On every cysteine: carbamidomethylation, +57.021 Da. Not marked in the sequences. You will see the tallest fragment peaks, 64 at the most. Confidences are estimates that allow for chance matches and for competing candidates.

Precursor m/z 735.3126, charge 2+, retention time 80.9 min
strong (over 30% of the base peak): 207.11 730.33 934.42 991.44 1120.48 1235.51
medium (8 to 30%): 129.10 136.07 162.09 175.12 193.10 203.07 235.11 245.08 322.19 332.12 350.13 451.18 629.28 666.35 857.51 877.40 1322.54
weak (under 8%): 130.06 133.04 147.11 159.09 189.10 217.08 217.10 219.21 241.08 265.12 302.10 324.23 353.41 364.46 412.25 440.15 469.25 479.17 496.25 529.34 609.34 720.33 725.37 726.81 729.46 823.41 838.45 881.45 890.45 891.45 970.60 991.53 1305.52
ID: FSDEGGFTCFFR
Assignment confidence: 99%
Modified residues: only the fixed ones | Error: +1.7 ppm | Explained intensity: 73% | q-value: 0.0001 | Source protein: Myelin-oligodendrocyte glycoprotein (MOG, Q16653) | Protein positions: 119-130 | Organism: Homo sapiens | Order not shown by the fragments: none
Peak annotations: 133.04 = imm(C(cam)) | 175.12 = y1 | 203.07 = internal SD | 207.11 = a2 | 217.08 = internal DE-CO | 217.10 = b2-H2O | 235.11 = b2 | 245.08 = internal DE | 302.10 = internal DEG | 322.19 = y2 | 332.12 = b3-H2O | 350.13 = b3 | 451.18 = a4 | 469.25 = y3 | 479.17 = b4 | 629.28 = y4 | 730.33 = y5 | 877.40 = y6 | 934.42 = y7 | 991.44 = y8 | 1120.48 = y9 | 1235.51 = y10 | 1305.52 = y11-NH3 | 1322.54 = y11

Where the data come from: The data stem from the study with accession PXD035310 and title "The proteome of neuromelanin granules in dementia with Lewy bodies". Material from Homo sapiens was analysed. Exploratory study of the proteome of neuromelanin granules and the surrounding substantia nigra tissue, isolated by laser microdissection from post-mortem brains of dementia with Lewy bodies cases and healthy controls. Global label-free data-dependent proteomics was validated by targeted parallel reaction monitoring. Cleaved with trypsin. Instrument and fragmentation method: Orbitrap Fusion Lumos, HCD.